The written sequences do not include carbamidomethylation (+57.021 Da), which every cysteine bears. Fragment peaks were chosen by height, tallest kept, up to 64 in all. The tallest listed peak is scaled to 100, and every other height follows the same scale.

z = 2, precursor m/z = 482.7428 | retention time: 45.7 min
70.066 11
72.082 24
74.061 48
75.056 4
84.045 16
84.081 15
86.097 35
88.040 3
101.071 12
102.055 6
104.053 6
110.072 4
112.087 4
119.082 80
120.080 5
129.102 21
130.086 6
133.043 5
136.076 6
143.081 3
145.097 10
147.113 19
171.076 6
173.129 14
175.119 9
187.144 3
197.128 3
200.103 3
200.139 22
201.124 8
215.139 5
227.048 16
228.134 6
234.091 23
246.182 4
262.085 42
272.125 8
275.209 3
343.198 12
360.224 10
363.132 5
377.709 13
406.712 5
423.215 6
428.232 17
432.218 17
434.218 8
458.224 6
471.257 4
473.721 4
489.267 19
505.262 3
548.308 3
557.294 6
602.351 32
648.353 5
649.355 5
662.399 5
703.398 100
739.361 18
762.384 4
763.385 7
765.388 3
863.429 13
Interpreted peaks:
703.398	y(6)
74.061	a(1)
262.085	b(2)
86.097	immonium L/I
602.351	y(5)
72.082	immonium V
234.091	a(2)
129.102	y(1)-H2O
489.267	y(4)
147.113	y(1)
432.218	y(7)²⁺
84.045	immonium E-H2O
84.081	immonium K-NH3
863.429	y(7)
343.198	y(3)-NH3
360.224	y(3)
130.086	y(1)-NH3
102.055	immonium E
458.224	internal TLEN
423.215	y(7)-H2O²⁺
133.043	immonium C(cam)
363.132	b(3)
215.139	internal TL
246.182	y(2)
471.257	y(4)-H2O
187.144	internal TL-CO
197.128	internal TL-H2O
Candidates, best first:
* TCTLENVK (prob. 99%)
Modifications: only the fixed ones
Formula: C39H69N11O15S
Matched intensity: 59%
Source protein: Glutamine--fructose-6-phosphate aminotransferase [isomerizing] 2 (GFPT2, O94808)
Organism: Homo sapiens
Observed mass: 963.471 Da
Residues the ladder does not order: none

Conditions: The sample under study is from Homo sapiens. Sample conditions: material: glioblastoma cell line cells. How were the ions fragmented? By HCD.